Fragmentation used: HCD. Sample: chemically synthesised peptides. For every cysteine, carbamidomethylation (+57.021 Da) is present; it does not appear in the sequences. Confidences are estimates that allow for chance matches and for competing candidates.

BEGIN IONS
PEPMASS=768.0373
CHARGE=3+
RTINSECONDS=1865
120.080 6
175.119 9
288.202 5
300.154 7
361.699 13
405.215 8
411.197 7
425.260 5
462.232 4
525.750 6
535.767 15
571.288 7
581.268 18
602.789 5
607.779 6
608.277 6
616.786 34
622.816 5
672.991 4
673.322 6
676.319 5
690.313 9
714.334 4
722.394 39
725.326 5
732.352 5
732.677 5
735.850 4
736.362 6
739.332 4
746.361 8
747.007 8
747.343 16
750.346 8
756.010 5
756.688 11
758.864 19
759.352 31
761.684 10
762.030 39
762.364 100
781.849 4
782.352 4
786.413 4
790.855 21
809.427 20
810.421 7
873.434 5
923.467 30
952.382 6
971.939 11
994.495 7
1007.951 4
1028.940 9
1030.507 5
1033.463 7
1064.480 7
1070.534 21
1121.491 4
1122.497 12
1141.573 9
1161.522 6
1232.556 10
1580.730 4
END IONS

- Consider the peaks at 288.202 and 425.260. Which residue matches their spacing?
  Subtraction gives 137.058, which matches the residue mass of histidine (H) (137.059).

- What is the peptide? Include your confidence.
  LGDRLSSGSCQAFNSPAEHLR
Certainty: 99%
Runners-up: none close

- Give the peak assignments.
  175.119: y1
288.202: y2
425.260: y3
722.394: y6
361.699: y6 2+
809.427: y7
405.215: y7 2+
923.467: y8
462.232: y8 2+
1070.534: y9
535.767: y9 2+
1141.573: y10
571.288: y10 2+
672.991: y18 3+
786.413: b8
873.434: b9
1033.463: b10
1161.522: b11
581.268: b11 2+
1232.556: b12
616.786: b12 2+
690.313: b13 2+
747.343: b14 2+
1580.730: b15
790.855: b15 2+
1007.951: b19 2+
1064.480: b20 2+
750.346: y13-NH3 2+
607.779: b12-H2O 2+
608.277: b12-NH3 2+
781.849: b15-H2O 2+
782.352: b15-NH3 2+
762.030: p-H2O 3+
762.364: p-NH3 3+
120.080: immonium F
673.322: y18 3+ 13C